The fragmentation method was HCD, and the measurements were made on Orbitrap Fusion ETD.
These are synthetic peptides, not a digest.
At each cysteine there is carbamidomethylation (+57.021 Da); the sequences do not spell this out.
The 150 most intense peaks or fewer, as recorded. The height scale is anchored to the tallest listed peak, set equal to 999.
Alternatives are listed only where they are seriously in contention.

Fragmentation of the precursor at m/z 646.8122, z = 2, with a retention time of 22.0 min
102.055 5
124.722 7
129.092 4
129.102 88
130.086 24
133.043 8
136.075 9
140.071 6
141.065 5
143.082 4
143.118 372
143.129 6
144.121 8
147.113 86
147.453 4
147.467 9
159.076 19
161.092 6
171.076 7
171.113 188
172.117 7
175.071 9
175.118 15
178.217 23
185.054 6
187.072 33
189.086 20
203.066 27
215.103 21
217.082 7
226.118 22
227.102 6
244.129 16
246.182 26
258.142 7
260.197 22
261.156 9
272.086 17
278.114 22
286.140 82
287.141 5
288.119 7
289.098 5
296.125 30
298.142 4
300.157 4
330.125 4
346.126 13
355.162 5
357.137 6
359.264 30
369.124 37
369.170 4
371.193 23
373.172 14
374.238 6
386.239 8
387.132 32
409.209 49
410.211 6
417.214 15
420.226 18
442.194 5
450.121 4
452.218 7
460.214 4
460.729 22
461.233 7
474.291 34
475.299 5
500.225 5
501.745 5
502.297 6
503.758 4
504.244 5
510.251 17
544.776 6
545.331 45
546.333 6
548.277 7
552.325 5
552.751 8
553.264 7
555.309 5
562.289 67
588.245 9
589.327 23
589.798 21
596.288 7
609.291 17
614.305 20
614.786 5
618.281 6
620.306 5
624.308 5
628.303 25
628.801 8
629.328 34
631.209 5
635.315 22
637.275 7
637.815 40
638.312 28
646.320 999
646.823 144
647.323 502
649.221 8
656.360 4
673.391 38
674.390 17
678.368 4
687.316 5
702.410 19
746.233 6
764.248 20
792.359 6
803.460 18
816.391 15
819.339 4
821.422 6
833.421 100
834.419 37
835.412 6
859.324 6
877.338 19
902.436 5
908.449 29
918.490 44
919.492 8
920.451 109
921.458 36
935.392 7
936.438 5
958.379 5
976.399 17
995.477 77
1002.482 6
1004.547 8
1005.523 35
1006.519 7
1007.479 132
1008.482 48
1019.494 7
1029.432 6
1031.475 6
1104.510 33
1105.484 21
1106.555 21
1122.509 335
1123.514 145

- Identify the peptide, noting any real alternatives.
  AVDSSCQADLVK
Match confidence: 99%
Not ruled out: n/a

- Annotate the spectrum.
  y1-H2O: 129.102
y1-NH3: 130.086
Imm-C(cam): 133.043
a2: 143.118
a2 M+1: 144.121
y1: 147.113
int(AD-CO): 159.076
b2: 171.113
b2 M+1: 172.117
int(SS): 175.071
int(DS-H2O): 185.054
int(AD): 187.072
int(DS): 203.066
int(VD): 215.103
y2: 246.182
a3: 258.142
b3: 286.140
b3 M+1: 287.141
int(CQ): 289.098
int(ADL): 300.157
b4-H2O: 355.162
y3: 359.264
b4: 373.172
y7++: 417.214
b5-H2O: 442.194
y8-NH3++: 452.218
y8++: 460.729
y8++ M+1: 461.233
y4: 474.291
y4 M+1: 475.299
y9++: 504.244
y5: 545.331
y5 M+1: 546.333
y10-H2O++: 552.751
y6-NH3: 656.360
y6: 673.391
y6 M+1: 674.390
y7-NH3: 816.391
b8: 819.339
y7: 833.421
y7 M+1: 834.419
y7 M+2: 835.412
y8-H2O: 902.436
y8: 920.451
y8 M+1: 921.458
y9: 1007.479
y9 M+1: 1008.482
b10-H2O: 1029.432
y10-H2O: 1104.510
y10-NH3: 1105.484
y10: 1122.509
y10 M+1: 1123.514

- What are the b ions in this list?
  b2, b3, b4 and b8.

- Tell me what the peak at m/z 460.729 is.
  The ion y8++ accounts for m/z 460.729: the last 8 residues (SCQADLVK), charge 2+.

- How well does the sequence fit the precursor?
  Against the calculated m/z of 646.8112, the error is +1.6 ppm.

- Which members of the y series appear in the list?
  y1, y2, y3, y4, y5, y6, y7, y8, y9 and y10.